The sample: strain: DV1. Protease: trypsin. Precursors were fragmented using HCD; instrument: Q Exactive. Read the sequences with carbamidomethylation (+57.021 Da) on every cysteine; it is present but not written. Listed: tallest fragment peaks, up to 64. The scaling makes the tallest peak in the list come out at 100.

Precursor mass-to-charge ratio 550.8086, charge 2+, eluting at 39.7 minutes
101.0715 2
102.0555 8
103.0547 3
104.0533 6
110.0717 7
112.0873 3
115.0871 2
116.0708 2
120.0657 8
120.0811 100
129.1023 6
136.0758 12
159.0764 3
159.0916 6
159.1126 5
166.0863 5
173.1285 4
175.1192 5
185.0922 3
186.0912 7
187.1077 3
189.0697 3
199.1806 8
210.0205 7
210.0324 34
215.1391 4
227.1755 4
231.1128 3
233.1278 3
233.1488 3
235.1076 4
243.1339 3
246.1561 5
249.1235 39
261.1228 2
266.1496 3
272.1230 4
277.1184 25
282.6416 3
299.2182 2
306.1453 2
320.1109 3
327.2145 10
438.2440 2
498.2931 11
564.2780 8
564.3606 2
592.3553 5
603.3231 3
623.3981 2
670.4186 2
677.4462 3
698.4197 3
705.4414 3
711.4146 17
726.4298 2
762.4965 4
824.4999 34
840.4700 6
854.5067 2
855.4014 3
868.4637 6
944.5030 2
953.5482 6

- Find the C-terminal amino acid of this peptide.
  It is threonine (T).

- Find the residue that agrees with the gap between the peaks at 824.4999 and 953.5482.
  Spacing 129.0483 -> glutamate (E), residue mass 129.0426.

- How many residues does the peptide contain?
  The peptide is 10 residues long.

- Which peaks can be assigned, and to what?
  120.0657 y1+, 233.1488 y2+, 498.2931 y5+, 711.4146 y7+, 824.4999 y8+, 953.5482 y9+, 277.1184 b2+, 603.3231 b5+, 868.4637 b8+, 102.0555 y1-H2O+, 215.1391 y2-H2O+, 249.1235 a2+, 840.4700 a8+, 243.1339 internal-EL, 266.1496 internal-PPA, 327.2145 internal-LGR, 112.0873 Imm-R-NH3, 120.0811 Imm-F

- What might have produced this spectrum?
  FELGRPPALT
Confidence in the match: 99%

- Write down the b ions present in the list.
  b2, b5 and b8.

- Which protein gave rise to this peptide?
  Protein kinase domain-containing protein (A0A1I8F5E3), residues 358 to 367; number of other genes with the same peptide: 1.